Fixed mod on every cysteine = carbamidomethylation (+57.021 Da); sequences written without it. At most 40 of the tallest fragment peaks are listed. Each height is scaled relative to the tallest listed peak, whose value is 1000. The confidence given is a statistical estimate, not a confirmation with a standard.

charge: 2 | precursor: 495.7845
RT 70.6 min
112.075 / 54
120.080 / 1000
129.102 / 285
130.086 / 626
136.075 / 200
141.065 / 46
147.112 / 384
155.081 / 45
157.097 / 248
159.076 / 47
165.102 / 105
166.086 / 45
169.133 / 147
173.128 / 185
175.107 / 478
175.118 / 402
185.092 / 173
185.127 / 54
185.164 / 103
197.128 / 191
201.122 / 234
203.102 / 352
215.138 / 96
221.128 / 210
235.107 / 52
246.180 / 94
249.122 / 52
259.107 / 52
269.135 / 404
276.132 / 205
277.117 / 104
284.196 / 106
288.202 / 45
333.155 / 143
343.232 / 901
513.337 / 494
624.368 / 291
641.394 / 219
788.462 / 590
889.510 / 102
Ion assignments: 147.112 y(1) +K, 246.180 y(2) +V, 343.232 y(3) +P, 513.337 y(5) +GL, 641.394 y(6) +Q, 788.462 y(7) +F, 889.510 y(8) +T, 203.102 b(2) +TT, 129.102 y(1)-H2O, 130.086 y(1)-NH3, 624.368 y(6)-NH3, 185.092 b(2)-H2O, 175.107 a(2), 169.133 int(PV-CO), 197.128 int(PV), 221.128 int(TF-CO), 249.122 int(TF), 276.132 int(FQ), 333.155 int(FQG), 120.080 imm(F)
Candidates:
1) TTFQGLPVK	99%
Modifications: none; Formula: C46H75N11O13; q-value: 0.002; Organism: Stylophora pistillata; Order not shown by the fragments: G5-L6

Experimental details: Proteolytic enzyme: trypsin. Spectra were acquired on Q Exactive HF.